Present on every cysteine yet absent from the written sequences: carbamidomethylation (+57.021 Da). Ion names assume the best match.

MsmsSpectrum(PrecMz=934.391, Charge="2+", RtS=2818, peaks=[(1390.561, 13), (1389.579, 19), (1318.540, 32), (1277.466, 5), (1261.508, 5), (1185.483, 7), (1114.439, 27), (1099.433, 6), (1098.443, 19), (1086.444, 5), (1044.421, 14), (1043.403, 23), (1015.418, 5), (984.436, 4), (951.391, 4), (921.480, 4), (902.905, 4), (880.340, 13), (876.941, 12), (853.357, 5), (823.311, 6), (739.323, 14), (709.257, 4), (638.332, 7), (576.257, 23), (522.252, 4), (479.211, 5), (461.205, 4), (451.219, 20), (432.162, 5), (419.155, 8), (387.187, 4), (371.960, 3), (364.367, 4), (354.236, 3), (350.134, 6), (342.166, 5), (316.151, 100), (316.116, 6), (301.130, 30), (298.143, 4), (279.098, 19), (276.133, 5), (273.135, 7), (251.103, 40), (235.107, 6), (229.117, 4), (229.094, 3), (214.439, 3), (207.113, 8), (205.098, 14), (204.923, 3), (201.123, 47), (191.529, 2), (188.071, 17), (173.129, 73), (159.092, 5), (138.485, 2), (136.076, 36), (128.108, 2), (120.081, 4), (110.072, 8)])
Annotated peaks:
110.072,immonium H
136.076,immonium Y
159.092,immonium W
173.129,a2
201.123,b2
205.098,y1
207.113,int. YA-CO
229.094,int. NN
229.117,int. LD
235.107,int. YA
251.103,int. DY-CO
273.135,int. YH-CO
276.133,y2
279.098,int. DY
298.143,b3-H2O
301.130,int. YH
316.151,b3
350.134,int. DYA
451.219,a4
461.205,b4-H2O
479.211,b4
576.257,y4
739.323,y5
1098.443,y8
1261.508,y9
1318.540,y10
1389.579,y11
Proposed sequence: SLDYAGYNNMYHYAW
Posterior probability: 0.98
Chemical formula: C87H110N20O25S; Explained intensity: 69%; Backbone bonds with an ion: 10 of 14; From protein: Noelin (OLFM1, Q99784); Protein's organism: Homo sapiens; Measured neutral mass: 1866.767 Da; Residues whose order the peaks leave open: S1-L2, N8-M10, H12-Y13

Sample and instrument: The sample was taken from Homo sapiens. Method used for fragmentation: HCD.